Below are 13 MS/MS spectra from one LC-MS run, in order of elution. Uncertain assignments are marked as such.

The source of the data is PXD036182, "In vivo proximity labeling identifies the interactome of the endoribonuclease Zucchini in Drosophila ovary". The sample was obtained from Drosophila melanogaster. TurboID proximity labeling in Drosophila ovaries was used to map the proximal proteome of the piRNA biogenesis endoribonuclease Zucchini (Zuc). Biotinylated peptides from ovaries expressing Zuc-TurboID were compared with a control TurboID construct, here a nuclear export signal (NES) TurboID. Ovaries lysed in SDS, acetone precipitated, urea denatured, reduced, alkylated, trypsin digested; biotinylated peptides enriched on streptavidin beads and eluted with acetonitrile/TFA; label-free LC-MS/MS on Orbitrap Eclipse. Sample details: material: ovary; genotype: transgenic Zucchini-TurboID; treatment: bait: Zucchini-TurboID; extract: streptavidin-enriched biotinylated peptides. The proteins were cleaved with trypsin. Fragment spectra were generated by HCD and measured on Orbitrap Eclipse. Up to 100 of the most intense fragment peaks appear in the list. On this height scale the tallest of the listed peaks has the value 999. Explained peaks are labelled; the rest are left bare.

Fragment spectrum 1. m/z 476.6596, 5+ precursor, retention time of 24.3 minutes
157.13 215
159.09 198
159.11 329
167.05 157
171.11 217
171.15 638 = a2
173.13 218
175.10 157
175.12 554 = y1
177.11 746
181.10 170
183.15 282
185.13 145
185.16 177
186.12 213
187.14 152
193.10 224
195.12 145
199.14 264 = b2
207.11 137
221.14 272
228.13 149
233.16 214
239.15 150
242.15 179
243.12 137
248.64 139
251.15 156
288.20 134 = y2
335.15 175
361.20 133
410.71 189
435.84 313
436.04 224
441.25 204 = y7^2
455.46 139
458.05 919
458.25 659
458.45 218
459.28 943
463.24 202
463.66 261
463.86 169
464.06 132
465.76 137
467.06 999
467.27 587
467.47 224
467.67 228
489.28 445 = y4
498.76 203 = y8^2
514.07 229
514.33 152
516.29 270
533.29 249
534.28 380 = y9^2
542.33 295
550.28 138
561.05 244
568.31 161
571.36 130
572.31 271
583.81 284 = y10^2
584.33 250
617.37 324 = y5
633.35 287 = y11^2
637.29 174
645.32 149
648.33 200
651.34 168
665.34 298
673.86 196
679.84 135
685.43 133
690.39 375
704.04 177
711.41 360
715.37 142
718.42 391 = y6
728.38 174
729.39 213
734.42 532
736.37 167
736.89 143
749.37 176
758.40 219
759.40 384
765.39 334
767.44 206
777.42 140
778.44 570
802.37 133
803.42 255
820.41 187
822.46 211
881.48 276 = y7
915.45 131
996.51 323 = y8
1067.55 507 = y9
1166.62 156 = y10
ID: VVASC(cam)AKHFIVVADYTKNSIR isolated at M+1 0.99

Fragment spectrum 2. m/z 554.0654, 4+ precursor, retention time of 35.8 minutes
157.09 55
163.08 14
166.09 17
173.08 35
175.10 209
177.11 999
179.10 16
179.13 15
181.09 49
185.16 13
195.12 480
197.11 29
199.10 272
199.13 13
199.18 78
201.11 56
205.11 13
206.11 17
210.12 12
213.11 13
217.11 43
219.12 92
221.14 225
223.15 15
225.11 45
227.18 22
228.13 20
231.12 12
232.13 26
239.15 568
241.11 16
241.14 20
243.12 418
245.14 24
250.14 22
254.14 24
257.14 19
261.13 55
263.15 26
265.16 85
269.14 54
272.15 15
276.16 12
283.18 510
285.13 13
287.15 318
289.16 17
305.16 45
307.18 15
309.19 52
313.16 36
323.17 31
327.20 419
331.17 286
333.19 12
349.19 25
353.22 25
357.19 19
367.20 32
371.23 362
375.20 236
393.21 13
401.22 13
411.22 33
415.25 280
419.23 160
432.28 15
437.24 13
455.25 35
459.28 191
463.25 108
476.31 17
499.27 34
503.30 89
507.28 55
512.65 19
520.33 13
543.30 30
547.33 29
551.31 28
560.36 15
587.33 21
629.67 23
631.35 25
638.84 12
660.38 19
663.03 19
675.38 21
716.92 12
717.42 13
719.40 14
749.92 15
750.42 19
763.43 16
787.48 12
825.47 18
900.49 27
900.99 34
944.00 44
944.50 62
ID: none found

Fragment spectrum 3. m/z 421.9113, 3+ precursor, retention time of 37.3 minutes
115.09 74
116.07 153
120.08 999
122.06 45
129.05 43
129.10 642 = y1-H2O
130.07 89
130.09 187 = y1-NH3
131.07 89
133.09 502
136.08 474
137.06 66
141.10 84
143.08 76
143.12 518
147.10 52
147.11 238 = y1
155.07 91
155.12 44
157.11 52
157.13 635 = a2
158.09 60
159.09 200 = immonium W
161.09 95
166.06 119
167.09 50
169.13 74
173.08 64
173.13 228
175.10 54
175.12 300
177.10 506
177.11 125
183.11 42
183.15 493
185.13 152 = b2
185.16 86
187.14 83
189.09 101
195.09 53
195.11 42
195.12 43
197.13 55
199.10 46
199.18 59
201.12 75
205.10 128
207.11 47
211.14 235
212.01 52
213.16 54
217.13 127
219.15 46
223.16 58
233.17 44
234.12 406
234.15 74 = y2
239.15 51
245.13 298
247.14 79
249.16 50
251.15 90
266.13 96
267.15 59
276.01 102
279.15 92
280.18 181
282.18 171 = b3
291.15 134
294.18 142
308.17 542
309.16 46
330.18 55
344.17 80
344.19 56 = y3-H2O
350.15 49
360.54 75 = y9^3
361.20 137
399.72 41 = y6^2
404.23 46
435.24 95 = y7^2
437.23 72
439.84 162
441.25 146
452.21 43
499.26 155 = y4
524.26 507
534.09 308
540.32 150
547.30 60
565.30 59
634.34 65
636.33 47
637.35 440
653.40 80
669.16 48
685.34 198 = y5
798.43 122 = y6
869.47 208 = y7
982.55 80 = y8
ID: AIPLALWHQSK 0.98

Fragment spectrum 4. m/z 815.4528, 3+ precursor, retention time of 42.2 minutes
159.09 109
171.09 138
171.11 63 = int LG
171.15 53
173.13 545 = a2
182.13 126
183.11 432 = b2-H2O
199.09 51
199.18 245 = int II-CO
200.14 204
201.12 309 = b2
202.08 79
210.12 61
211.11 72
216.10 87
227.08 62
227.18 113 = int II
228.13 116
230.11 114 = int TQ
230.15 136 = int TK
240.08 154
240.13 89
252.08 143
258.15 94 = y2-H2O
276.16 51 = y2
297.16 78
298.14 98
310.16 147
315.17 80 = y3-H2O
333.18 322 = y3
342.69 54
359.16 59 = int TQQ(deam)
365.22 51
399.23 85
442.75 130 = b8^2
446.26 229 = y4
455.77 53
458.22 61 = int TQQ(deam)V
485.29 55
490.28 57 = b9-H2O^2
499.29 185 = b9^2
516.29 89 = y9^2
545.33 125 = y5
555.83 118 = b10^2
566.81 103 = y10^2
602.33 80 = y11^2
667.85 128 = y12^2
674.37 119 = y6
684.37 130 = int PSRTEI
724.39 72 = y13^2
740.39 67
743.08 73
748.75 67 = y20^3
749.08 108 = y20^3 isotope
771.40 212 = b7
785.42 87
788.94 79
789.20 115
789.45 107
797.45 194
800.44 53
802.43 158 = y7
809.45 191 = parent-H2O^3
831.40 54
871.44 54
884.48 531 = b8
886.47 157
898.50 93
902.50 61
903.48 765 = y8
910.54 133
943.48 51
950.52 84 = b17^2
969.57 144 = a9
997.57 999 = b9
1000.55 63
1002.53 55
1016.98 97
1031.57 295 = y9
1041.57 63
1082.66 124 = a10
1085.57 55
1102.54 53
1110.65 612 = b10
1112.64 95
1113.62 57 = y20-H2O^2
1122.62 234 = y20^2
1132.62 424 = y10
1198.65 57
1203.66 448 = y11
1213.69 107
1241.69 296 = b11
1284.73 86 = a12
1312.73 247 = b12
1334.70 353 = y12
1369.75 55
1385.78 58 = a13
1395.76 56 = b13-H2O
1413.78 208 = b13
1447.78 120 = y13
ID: VTPSRTEIIIMATKTQQ(deam)VLGEK 0.90 / VTPSRTEIIIMATKTQ(deam)QVLGEK 0.10

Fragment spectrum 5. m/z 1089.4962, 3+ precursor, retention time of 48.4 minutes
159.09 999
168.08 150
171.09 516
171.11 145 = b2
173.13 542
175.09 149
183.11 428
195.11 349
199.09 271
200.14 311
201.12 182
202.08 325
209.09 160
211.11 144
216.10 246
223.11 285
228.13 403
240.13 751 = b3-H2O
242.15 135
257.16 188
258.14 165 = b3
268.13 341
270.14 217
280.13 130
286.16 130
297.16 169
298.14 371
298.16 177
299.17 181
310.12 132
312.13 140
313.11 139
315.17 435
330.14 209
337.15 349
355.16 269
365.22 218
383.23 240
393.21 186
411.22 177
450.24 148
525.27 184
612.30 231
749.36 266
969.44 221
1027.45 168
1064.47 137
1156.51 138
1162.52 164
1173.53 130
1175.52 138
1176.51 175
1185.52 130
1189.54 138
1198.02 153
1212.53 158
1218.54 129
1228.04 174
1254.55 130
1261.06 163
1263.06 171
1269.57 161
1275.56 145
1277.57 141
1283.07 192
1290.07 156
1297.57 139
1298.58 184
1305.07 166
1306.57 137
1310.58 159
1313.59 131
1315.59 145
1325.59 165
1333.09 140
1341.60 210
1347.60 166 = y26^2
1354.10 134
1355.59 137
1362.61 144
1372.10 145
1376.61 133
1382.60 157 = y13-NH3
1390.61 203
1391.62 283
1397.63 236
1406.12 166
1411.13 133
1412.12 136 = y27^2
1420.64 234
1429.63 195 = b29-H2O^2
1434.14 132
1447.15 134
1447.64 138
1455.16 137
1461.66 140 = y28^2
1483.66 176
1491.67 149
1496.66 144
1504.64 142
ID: VASSVELAVM(ox)GYNSTGNGNSNGH(cam)INSAGNSER 0.30

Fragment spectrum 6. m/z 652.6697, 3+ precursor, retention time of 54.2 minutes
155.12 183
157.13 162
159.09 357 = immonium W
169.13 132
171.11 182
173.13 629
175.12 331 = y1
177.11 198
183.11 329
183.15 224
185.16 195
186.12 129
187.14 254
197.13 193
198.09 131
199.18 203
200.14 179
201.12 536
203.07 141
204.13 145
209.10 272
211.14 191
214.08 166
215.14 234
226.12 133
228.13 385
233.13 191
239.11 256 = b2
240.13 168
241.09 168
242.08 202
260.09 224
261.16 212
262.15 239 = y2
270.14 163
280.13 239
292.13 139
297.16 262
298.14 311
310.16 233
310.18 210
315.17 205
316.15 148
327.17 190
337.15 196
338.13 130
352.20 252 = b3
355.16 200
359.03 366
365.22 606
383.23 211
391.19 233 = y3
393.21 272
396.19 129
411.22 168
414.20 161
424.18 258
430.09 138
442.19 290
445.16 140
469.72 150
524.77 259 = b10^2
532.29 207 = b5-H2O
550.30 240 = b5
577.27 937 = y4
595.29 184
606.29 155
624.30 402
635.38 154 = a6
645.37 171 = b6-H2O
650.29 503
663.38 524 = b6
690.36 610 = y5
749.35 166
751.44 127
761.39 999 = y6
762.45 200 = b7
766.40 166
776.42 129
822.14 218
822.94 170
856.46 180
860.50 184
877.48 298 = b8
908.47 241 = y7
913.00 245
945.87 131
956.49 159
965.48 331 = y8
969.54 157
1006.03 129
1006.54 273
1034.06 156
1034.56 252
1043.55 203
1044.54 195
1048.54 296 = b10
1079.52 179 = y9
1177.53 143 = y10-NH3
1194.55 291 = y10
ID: HTIPTLVDNGFALWESR 0.75 / HTIPTLVDNGFAIWESR 0.25

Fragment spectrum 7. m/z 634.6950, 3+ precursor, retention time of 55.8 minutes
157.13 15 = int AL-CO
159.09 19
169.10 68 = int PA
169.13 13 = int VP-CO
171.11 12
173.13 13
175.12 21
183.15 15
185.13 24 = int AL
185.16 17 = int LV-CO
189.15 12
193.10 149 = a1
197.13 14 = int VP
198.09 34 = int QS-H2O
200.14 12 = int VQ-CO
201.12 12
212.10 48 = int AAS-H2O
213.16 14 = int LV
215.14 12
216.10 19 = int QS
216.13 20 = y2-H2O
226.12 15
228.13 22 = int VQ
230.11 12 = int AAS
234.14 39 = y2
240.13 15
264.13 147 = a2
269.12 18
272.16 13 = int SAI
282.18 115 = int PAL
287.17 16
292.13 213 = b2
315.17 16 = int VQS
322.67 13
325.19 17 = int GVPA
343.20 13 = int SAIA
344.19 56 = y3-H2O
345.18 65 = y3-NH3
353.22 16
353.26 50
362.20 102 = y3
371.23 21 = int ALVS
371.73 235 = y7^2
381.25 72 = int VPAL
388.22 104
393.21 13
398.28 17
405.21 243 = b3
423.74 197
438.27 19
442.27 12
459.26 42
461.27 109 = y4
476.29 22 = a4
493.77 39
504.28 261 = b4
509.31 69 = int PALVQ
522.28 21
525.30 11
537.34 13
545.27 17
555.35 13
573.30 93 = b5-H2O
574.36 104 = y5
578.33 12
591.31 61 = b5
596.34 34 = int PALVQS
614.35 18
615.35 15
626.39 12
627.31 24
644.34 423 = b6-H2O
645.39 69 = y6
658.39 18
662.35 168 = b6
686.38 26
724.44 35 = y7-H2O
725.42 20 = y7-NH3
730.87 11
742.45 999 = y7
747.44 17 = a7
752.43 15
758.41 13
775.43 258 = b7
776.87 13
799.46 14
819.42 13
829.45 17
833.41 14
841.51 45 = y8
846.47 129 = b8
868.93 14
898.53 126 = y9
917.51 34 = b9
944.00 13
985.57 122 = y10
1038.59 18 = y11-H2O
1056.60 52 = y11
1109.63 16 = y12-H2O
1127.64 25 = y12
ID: (cam)-YALVSAIAASGVPALVQSK 0.70

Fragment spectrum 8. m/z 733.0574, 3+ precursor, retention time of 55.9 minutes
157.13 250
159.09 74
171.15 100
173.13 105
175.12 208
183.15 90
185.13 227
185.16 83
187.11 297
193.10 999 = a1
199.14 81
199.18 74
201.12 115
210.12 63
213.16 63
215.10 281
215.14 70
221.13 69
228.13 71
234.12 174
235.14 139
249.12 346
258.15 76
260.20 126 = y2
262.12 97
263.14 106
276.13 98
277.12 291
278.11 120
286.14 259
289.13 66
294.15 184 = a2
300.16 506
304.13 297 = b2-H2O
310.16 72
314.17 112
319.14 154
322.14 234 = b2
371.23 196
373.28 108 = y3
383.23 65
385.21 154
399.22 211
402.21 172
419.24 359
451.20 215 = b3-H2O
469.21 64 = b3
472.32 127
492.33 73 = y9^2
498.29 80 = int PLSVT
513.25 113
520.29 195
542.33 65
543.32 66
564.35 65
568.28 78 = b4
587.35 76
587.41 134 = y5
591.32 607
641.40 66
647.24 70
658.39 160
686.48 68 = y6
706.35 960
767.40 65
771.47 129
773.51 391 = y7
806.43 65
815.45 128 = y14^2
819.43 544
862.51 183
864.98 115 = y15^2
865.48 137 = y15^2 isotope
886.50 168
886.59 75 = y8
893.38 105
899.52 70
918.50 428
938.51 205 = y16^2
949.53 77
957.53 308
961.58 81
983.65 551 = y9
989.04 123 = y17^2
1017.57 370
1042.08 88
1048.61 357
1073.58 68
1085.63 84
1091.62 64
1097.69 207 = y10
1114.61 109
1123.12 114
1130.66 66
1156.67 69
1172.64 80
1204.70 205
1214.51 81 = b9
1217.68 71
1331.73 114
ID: (cam)-YTFVEDC(cam)KNPLSVTILIK 0.70

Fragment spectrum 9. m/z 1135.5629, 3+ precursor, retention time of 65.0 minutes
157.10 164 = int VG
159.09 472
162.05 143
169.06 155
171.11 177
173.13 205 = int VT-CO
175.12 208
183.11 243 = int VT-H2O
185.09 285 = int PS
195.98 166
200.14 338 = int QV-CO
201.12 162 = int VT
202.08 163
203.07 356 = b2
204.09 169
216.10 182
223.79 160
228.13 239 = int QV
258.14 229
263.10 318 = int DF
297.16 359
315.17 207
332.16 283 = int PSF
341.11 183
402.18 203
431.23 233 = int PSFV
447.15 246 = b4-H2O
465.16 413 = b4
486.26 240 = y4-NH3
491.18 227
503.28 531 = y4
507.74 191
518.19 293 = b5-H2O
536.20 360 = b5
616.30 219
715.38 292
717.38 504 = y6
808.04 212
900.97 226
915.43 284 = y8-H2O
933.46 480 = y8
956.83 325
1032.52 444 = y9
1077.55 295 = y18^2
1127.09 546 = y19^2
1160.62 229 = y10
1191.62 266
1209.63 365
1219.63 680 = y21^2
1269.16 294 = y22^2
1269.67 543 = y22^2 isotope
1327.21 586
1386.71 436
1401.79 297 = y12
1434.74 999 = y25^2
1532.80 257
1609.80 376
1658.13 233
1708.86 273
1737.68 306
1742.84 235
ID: SDFDAPSFVGQVYSC(cam)TLQKLKVTDVDQEVK isolated at M+1 0.90

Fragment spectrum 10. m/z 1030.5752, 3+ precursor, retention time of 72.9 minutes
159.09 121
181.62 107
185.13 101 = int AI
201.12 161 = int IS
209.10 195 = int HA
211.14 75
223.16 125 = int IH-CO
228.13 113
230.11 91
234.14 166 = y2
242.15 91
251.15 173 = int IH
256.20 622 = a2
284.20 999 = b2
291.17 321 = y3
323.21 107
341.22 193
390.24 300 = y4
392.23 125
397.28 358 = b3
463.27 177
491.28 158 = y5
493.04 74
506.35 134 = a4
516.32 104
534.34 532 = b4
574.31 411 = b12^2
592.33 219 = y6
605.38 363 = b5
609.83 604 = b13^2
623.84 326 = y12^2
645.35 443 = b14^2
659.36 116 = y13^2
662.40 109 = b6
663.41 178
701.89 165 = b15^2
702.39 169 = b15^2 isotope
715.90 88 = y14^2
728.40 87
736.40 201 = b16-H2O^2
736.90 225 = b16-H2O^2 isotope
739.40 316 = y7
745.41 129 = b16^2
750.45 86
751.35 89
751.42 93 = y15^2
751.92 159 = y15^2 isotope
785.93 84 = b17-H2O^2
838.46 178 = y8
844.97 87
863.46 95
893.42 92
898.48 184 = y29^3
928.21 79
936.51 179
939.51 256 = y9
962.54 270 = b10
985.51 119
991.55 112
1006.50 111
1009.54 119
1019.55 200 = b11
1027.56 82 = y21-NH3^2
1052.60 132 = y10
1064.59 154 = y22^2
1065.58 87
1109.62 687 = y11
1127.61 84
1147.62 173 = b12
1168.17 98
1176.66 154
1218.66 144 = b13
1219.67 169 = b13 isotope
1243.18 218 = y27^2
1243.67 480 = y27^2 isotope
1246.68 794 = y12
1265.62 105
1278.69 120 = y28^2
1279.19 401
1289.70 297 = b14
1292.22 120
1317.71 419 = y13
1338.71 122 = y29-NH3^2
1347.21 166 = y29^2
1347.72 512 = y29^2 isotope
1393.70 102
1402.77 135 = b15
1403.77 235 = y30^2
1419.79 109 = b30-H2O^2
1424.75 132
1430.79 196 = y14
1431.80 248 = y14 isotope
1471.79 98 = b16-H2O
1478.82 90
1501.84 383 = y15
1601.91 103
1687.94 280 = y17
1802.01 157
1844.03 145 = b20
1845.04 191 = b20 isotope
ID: (cam)-ILIHAGSGGVGQAAISVALAHGLTVFTTVGSK 0.60

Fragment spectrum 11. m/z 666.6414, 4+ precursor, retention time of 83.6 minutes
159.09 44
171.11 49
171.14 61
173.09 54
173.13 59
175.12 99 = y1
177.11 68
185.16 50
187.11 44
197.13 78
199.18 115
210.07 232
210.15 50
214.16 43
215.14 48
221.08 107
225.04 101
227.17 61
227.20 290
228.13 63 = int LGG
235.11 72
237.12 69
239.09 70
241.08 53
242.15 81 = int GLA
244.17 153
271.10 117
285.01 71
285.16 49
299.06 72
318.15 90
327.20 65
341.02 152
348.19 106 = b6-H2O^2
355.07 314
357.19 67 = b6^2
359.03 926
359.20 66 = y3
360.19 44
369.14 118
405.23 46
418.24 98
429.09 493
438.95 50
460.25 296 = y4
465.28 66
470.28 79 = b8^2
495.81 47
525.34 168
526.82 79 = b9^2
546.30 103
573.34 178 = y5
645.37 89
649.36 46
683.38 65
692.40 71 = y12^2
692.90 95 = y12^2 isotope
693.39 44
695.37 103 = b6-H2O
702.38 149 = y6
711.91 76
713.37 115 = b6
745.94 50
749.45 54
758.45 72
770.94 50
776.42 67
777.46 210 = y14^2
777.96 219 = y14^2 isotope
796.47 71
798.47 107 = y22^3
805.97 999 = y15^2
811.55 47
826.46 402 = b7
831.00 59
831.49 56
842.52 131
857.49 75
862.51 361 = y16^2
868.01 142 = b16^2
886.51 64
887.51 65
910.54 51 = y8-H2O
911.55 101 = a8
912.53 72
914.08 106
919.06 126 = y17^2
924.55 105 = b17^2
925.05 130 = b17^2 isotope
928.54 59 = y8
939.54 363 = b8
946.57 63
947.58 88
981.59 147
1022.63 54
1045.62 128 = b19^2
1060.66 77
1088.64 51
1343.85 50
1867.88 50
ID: LRPQMSILLGGLARLDLLEITSPR isolated at M+1 0.99

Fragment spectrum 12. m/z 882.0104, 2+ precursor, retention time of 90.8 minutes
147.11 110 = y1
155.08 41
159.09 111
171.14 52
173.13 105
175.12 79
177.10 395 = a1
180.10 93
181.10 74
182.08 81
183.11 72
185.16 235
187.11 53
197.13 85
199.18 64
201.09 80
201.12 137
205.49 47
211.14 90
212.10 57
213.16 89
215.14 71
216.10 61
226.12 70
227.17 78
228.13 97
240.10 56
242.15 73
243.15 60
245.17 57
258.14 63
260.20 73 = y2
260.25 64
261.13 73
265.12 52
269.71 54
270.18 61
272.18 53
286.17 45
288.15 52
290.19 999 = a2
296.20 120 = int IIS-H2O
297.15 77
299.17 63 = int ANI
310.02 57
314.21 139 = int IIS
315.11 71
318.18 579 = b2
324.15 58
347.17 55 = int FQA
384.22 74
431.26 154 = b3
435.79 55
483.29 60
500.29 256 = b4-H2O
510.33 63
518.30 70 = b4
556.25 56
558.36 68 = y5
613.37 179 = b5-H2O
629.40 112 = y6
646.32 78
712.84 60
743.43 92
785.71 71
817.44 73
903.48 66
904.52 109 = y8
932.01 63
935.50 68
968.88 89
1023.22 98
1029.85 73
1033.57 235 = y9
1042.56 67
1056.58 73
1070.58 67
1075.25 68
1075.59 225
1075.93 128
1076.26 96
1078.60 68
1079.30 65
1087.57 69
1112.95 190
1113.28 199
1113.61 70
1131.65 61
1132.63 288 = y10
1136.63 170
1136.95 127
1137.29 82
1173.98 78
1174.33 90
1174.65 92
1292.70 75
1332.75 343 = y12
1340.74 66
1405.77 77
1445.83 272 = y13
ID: (cam)-FIISIVEFQAANILK 0.70

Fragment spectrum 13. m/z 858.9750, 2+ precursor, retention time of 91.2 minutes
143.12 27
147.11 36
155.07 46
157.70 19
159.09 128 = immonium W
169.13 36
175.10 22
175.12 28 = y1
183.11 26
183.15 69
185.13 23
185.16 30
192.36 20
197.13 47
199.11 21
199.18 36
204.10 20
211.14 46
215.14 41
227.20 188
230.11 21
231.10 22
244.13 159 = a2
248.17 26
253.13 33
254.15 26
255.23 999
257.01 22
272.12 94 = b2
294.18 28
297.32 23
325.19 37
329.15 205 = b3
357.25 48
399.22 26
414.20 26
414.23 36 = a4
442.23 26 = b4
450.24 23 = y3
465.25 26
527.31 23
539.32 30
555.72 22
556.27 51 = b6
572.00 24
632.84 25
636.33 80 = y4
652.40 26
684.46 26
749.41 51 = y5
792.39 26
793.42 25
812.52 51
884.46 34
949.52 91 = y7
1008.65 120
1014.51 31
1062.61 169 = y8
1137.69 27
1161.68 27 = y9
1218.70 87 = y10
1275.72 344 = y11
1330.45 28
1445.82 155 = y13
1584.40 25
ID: (cam)-DVGIGGVISLLWFQR 0.70